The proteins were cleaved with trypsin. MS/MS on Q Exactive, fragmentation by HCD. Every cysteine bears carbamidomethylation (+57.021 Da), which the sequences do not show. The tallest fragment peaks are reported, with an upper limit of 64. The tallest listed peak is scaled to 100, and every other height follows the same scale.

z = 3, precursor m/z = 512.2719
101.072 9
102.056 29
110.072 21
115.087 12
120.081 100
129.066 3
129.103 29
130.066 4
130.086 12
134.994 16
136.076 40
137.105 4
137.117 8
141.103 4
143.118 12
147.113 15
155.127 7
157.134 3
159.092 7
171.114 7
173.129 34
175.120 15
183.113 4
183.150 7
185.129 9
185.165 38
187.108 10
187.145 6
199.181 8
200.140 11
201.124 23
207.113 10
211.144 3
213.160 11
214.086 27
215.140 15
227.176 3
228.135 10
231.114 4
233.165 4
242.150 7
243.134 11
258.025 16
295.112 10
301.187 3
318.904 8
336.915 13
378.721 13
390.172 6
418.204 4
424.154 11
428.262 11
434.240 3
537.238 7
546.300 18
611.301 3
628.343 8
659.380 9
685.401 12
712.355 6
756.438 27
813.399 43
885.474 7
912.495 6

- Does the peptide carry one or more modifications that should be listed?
  Yes, specifically oxidation on M2.

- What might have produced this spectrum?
  FM[Oxidation]ELLEPLNERK
Assignment confidence: secure

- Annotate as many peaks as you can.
  102.056 -> imm(E) | 120.081 -> imm(F) | 129.103 -> y1-18 | 130.086 -> y1-17 | 147.113 -> y1 | 231.114 -> b2-64 | 295.112 -> b2 | 378.721 -> y6^2 | 390.172 -> internal M[Oxidation]EL | 424.154 -> b3 | 434.240 -> y7-18^2 | 537.238 -> b4 | 546.300 -> y4 | 659.380 -> y5 | 756.438 -> y6 | 885.474 -> y7

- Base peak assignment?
  mz=120.081; ion=imm(F); description=the immonium ion of phenylalanine

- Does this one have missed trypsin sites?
  1 found, after R11.